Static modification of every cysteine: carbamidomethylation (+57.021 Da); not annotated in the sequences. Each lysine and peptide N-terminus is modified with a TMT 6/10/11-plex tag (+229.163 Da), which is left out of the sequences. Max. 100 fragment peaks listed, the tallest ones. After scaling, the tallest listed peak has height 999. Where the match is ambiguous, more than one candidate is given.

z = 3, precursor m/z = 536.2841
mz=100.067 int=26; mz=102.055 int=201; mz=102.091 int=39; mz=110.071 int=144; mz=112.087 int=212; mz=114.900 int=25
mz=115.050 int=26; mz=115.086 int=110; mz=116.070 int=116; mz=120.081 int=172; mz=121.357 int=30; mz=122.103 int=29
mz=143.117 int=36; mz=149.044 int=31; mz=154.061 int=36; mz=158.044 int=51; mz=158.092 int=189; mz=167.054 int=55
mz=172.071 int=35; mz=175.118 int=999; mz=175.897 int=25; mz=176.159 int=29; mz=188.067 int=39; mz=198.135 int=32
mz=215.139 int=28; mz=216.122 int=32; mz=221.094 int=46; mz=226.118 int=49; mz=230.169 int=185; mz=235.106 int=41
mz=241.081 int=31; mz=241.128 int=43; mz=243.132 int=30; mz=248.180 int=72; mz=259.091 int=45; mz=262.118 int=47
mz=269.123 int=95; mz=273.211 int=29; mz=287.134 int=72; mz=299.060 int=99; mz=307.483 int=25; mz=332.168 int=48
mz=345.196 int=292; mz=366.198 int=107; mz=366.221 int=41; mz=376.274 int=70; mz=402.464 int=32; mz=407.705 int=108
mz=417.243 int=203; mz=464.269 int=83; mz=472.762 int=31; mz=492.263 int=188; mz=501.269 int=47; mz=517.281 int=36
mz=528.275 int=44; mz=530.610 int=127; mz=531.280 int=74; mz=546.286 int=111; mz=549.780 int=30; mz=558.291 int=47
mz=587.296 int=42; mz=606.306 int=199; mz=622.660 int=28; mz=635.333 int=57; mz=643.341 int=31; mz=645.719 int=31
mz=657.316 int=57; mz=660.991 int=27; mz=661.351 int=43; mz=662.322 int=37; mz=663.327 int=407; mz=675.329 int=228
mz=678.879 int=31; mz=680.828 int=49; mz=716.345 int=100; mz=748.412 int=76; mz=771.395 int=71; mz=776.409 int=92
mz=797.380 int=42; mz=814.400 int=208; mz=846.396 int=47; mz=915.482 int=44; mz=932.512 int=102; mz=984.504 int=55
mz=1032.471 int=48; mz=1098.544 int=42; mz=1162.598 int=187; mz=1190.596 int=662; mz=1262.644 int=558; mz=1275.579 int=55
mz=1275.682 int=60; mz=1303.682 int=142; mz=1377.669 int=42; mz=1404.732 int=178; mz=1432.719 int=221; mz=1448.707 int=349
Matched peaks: y1 +R 175.118, y3 +IE 417.243, y4 +E 546.286, y5 +E 675.329, y7++ +IR 472.762, y8++ +G 501.269, y9++ +N 558.291, y10 +F 1262.644, b1 +D 345.196, b2 +F 492.263, b3 +N 606.306, b4 +G 663.327, b5 +I 776.409, b6 +R 932.512, b7++ +E 531.280, b8 +E 1190.596, b9 +I 1303.682, b10 +E 1432.719, y1-NH3 158.092, y2-NH3 287.134, y4-H2O 528.275, y5-H2O 657.316, y6-NH3 814.400, y6-NH3++ 407.705, y8-NH3 984.504, y9-NH3 1098.544, y9-NH3++ 549.780, b6-NH3 915.482, b9-H2O++ 643.341, a2 464.269, a4 635.333, a5 748.412, a8 1162.598, a9 1275.682, a10 1404.732, p-NH3+++ 530.610, internal NG 172.071, internal EI-CO 215.139, internal EE-H2O 241.081, internal EI 243.132, internal EE 259.091, internal FN 262.118, imm E 102.055, imm R-NH3 112.087, imm F 120.081, intact tag 230.169
Best hit: DFNGIREEIER (99%)
Theoretical neutral mass: 1605.8314 Da
Precursor mass error: -0.6 ppm
Bond coverage: 10 of 10
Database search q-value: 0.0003
Protein match: dynamin GTPase (NEMVEDRAFT_v1g191557, A7SN34)
Position in protein: 112-122
Species: Nematostella vectensis
Neutral mass: 1605.830 Da
Residues the ladder does not order: none

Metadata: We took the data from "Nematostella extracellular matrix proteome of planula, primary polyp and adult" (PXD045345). Organism(s): Nematostella vectensis. The study defines the extracellular matrix proteome (matrisome) of the sea anemone Nematostella vectensis and how it changes across life stages. Decellularized mesoglea from planula larvae (3 dpf), primary polyps (10 dpf) and adults was analysed in biological triplicates by TMT9plex quantitative proteomics with high pH fractionation. Sample conditions: material: decellularized mesoglea (extracellular matrix). enzyme=trypsin. Acquisition was done on Q Exactive.